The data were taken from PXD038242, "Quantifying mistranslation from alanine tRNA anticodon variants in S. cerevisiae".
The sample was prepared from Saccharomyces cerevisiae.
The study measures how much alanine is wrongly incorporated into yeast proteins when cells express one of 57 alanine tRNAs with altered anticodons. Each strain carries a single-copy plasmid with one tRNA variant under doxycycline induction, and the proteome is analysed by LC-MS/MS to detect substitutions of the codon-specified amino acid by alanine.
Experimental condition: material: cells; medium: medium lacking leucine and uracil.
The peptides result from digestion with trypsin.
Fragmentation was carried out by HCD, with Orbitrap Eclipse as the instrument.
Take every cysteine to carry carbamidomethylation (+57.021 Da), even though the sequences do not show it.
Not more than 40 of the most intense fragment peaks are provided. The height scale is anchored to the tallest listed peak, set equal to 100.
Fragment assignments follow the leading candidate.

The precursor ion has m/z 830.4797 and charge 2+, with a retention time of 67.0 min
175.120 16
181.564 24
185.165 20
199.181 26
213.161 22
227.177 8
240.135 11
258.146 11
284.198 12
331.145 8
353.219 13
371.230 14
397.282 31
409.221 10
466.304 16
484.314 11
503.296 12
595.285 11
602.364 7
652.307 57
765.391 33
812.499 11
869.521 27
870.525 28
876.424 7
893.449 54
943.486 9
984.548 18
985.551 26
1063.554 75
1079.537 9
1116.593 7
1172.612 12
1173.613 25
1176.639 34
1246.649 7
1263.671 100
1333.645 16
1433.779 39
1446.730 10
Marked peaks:
m/z 1263.671: y11
m/z 1063.554: y9
m/z 652.307: y6
m/z 893.449: y8
m/z 1433.779: y12
m/z 1176.639: y10
m/z 765.391: y7
m/z 397.282: b3
m/z 199.181: a2
m/z 175.120: y1
m/z 466.304: b4-18
m/z 371.230: internal IK[+42.0106]S
m/z 353.219: internal IK[+42.0106]S-18
m/z 284.198: internal IK[+42.0106]
m/z 484.314: b4
m/z 258.146: internal K[+42.0106]S
m/z 595.285: y5
m/z 240.135: internal K[+42.0106]S-18
m/z 409.221: y3
m/z 227.177: b2
m/z 876.424: y8-17
m/z 1246.649: y11-17
Candidate peptides:
1. IIK[+42.0106]SIK[+42.0106]QIGGEFSR [high]
PTMs: acetylation on K3 and acetylation on K6; Formula: C75H126N20O22; Theoretical neutral mass: 1658.9356 Da; Share of listed intensity explained: 67%; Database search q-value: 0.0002; Protein match: Ribosomal lysine N-methyltransferase 4 (RKM4, Q12504); Species: Saccharomyces cerevisiae; Neutral mass: 1658.945 Da; Order not shown by the fragments: G10-E11, F12-S13